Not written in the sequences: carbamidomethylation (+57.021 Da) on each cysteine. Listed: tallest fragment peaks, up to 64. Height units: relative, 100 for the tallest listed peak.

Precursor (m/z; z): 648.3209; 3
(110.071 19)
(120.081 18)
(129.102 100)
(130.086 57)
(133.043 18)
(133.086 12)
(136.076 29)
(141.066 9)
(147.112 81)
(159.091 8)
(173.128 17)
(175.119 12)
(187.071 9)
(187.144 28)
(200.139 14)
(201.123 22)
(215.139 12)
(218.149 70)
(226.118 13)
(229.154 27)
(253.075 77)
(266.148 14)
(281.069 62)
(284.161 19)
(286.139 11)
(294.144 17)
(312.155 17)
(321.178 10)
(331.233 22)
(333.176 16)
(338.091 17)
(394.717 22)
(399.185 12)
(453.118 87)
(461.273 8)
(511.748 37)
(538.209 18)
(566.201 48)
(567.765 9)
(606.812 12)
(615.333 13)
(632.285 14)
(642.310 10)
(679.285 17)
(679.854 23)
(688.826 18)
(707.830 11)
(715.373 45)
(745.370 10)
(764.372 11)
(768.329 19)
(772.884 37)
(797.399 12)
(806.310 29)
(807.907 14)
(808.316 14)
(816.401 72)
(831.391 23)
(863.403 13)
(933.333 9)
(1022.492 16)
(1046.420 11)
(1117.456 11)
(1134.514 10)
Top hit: [Gln->pyro-Glu]-QSISDAEQRGENALKDAK (very strong, 99%)
Matched intensity: 42%; Bond coverage: 9 of 17; Protein match: Keratin, type II cytoskeletal 1 (KRT1, P04264); Precursor neutral mass: 1941.941 Da
Explained peaks:
(110.071 19) (n/a)
(120.081 18) (n/a)
(129.102 100) (y(1)-H2O)
(130.086 57) (y(1)-NH3)
(133.043 18) (n/a)
(133.086 12) (n/a)
(136.076 29) (n/a)
(141.066 9) (n/a)
(147.112 81) (y(1))
(159.091 8) (n/a)
(173.128 17) (n/a)
(175.119 12) (n/a)
(187.071 9) (n/a)
(187.144 28) (n/a)
(200.139 14) (y(2)-H2O)
(201.123 22) (y(2)-NH3)
(215.139 12) (n/a)
(218.149 70) (y(2))
(226.118 13) (n/a)
(229.154 27) (n/a)
(253.075 77) (n/a)
(266.148 14) (n/a)
(281.069 62) (n/a)
(284.161 19) (a(3))
(286.139 11) (n/a)
(294.144 17) (b(3)-H2O)
(312.155 17) (b(3))
(321.178 10) (n/a)
(331.233 22) (n/a)
(333.176 16) (y(3))
(338.091 17) (n/a)
(394.717 22) (n/a)
(399.185 12) (b(4))
(453.118 87) (n/a)
(461.273 8) (y(4))
(511.748 37) (n/a)
(538.209 18) (n/a)
(566.201 48) (n/a)
(567.765 9) (n/a)
(606.812 12) (n/a)
(615.333 13) (y(11)^2)
(632.285 14) (n/a)
(642.310 10) (prec-H2O^3)
(679.285 17) (n/a)
(679.854 23) (y(12)^2)
(688.826 18) (n/a)
(707.830 11) (n/a)
(715.373 45) (y(13)^2)
(745.370 10) (n/a)
(764.372 11) (y(14)-NH3^2)
(768.329 19) (n/a)
(772.884 37) (y(14)^2)
(797.399 12) (n/a)
(806.310 29) (n/a)
(807.907 14) (n/a)
(808.316 14) (n/a)
(816.401 72) (y(15)^2)
(831.391 23) (n/a)
(863.403 13) (b(16)^2)
(933.333 9) (n/a)
(1022.492 16) (n/a)
(1046.420 11) (n/a)
(1117.456 11) (n/a)
(1134.514 10) (n/a)

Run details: This one is from Homo sapiens. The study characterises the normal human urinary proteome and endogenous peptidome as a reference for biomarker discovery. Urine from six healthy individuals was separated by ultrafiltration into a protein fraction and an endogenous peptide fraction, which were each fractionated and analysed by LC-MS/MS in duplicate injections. Sample conditions: material: urine; clinical group: healthy; extract: protein fraction (ultrafiltration retentate, digested); fraction: fraction 6; method: LC-MS/MS, Q Exactive. The data were collected using HCD fragmentation.